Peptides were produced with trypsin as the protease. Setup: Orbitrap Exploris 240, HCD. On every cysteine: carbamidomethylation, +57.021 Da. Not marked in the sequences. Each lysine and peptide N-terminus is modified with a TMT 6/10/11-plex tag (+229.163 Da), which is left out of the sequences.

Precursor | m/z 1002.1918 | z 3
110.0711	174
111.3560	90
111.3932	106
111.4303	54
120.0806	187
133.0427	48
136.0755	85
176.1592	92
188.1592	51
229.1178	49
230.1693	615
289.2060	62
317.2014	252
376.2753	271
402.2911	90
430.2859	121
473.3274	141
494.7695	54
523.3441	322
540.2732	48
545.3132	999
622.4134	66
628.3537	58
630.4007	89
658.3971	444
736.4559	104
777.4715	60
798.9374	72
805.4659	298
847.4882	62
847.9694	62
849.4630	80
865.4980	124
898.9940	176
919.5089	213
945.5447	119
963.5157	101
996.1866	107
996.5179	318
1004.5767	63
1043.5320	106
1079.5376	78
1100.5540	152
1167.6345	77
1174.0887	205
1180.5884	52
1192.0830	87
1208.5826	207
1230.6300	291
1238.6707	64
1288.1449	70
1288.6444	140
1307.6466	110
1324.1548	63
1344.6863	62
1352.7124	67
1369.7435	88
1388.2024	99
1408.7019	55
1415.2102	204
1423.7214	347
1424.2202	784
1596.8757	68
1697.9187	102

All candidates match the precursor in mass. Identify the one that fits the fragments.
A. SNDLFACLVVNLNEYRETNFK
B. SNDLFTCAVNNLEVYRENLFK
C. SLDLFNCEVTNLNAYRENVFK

C, peptide SLDLFNCEVTNLNAYRENVFK.

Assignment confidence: very high
Peak annotations: [(545.3132, "b3"), (230.1693, "whole tag"), (658.3971, "b4"), (523.3441, "y2"), (996.5179, "prec-NH3³⁺"), (805.4659, "b5"), (1230.6300, "y18²⁺"), (376.2753, "y1"), (317.2014, "b1"), (919.5089, "b6"), (1208.5826, "b8"), (1174.0887, "y17²⁺"), (120.0806, "imm. F"), (898.9940, "y13²⁺"), (1100.5540, "y16²⁺"), (1288.6444, "y19²⁺ isotope"), (865.4980, "y5"), (430.2859, "b2"), (1307.6466, "b9"), (996.1866, "prec-H2O³⁺"), (1043.5320, "y15²⁺"), (736.4559, "y4"), (1697.9187, "y12"), (963.5157, "y14²⁺"), (402.2911, "a2"), (630.4007, "a4"), (1369.7435, "y9"), (1192.0830, "b18²⁺"), (136.0755, "imm. Y"), (849.4630, "y12²⁺"), (1079.5376, "b7"), (1167.6345, "y7-NH3"), (798.9374, "y11²⁺"), (1288.1449, "y19²⁺"), (1596.8757, "y11"), (1352.7124, "y9-NH3"), (622.4134, "y3"), (1238.6707, "y8-NH3"), (1004.5767, "y6-NH3"), (847.4882, "y5-H2O"), (289.2060, "a1"), (1344.6863, "y20²⁺"), (777.4715, "a5"), (628.3537, "y8²⁺"), (1408.7019, "b10"), (1180.5884, "a8"), (229.1178, "internal LD"), (133.0427, "imm. C(cam)")]